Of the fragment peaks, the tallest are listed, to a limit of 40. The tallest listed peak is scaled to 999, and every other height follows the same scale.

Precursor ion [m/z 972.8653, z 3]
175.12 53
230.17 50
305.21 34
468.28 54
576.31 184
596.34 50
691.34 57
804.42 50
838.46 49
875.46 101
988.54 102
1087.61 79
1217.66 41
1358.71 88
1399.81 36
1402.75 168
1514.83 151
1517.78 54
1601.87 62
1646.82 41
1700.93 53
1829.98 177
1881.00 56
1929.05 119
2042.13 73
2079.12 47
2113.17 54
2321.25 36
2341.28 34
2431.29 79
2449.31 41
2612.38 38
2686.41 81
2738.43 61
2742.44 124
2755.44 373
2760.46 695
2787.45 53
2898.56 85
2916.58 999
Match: (tmtpro)-YQLEK(tmtpro)EDSVEVLAIDNTSVR [very strong]
Modifications: a TMTpro tag on the N-terminus and a TMTpro tag on K5
Chemical formula: C115[13C]14H212N28[15N]4O43
Calculated mass: 2915.5737 Da
Mass error: +0.1 ppm
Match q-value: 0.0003
Protein: Methylmalonyl-CoA mutase, mitochondrial (Mmut, D3ZKG1)
Protein positions: 575-594
Species: Rattus norvegicus
Annotation:
y1	175.12
y5	576.31
y6	691.34
y7	804.42
y8	875.46
y9	988.54
y10	1087.61
y13	1402.75
y14	1517.78
y15	1646.82
y16	2079.12
y18	2321.25
y19	2449.31
b1	468.28
b2	596.34
b4	838.46
b6	1399.81
b7	1514.83
b8	1601.87
b9	1700.93
b10	1829.98
b11	1929.05
b12	2042.13
b13	2113.17
b15	2341.28
y19-H2O	2431.29
precursor	2916.58
intact tag	305.21

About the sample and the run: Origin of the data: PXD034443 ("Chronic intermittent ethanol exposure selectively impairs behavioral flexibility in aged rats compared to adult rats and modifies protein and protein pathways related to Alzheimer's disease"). Species: Rattus norvegicus. Sample details: material: hippocampus; time: young adult (8 weeks old at start); tmt mix: ethanol gavage and water gavage rats; fraction: 20. Protease used: trypsin. Spectra from Q Exactive HF.